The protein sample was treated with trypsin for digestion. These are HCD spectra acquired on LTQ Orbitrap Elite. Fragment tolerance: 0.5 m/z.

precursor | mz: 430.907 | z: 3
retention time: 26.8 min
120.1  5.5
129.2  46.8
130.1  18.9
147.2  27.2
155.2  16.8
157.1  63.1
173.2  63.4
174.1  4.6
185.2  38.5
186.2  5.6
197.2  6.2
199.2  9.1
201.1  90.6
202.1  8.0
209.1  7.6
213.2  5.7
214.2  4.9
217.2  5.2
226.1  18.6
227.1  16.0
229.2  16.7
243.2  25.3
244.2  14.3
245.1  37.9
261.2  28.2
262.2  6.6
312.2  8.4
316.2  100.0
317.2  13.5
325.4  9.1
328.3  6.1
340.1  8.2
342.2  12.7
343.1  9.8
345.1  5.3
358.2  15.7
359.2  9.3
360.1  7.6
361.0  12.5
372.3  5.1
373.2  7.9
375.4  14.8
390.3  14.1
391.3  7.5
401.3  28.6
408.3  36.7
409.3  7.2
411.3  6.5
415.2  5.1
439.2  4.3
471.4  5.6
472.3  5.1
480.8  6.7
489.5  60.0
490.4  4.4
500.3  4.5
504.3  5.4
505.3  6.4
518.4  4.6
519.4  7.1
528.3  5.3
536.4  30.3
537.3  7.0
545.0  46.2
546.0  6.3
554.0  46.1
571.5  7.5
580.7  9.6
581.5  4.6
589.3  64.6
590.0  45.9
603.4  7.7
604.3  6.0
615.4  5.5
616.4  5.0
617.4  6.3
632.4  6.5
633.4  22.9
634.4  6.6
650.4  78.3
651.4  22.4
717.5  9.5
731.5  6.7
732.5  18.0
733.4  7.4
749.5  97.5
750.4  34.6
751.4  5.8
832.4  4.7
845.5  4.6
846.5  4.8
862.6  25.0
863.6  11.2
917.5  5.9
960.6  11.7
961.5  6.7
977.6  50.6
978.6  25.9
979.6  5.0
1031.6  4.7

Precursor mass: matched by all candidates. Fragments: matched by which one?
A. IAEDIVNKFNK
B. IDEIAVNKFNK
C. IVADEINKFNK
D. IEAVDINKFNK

A = IAEDIVNKFNK. Compare the matched b and y ions: 14 for A, 12 for B, 10 for C and 12 for D.

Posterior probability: 99%
Fragment annotation: 147.2 (y1), 261.2 (y2), 408.3 (y3), 536.4 (y4), 650.4 (y5), 749.5 (y6), 375.4 (y6(2+)), 862.6 (y7), 977.6 (y8), 489.5 (y8(2+)), 554.0 (y9(2+)), 589.3 (y10(2+)), 185.2 (b2), 129.2 (y1-H2O), 243.2 (y2-H2O), 390.3 (y3-H2O), 518.4 (y4-H2O), 519.4 (y4-NH3), 633.4 (y5-NH3), 732.5 (y6-NH3), 960.6 (y8-NH3), 411.3 (b4-H2O), 157.1 (a2), 401.3 (a4), 120.1 (immonium F), 409.3 (y3 M+1), 537.3 (y4 M+1), 634.4 (y5-NH3 M+1), 651.4 (y5 M+1), 733.4 (y6-NH3 M+1), 750.4 (y6 M+1), 863.6 (y7 M+1), 961.5 (y8-NH3 M+1), 978.6 (y8 M+1)